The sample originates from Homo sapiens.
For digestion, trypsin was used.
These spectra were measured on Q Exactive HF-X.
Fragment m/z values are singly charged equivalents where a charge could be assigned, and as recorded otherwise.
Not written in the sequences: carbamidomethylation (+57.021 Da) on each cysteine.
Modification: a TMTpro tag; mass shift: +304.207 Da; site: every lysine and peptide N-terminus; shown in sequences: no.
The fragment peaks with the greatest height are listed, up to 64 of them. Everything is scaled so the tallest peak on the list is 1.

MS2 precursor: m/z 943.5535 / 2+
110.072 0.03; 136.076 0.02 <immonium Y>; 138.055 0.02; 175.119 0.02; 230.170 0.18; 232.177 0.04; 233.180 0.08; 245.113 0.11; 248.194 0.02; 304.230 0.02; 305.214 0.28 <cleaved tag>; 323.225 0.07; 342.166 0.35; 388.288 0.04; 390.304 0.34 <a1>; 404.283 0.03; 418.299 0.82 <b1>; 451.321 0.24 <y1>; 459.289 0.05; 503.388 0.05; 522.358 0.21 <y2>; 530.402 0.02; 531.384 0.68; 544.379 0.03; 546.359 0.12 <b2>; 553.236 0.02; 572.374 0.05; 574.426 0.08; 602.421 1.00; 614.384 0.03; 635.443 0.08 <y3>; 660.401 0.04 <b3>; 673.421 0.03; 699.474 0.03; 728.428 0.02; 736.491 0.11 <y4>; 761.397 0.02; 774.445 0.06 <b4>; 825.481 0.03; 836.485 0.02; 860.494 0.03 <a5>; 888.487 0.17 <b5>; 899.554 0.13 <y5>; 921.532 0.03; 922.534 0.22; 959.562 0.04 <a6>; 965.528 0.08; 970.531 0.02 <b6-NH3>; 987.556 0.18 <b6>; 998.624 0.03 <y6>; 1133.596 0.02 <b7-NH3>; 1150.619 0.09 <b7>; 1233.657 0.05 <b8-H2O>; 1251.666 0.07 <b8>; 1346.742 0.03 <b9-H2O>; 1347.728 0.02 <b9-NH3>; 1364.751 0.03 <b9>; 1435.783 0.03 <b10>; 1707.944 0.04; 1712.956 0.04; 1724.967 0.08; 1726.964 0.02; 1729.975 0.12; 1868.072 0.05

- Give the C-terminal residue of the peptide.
  Lysine, written K.

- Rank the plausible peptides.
  LQNNNVYTIAK
Assignment confidence: very high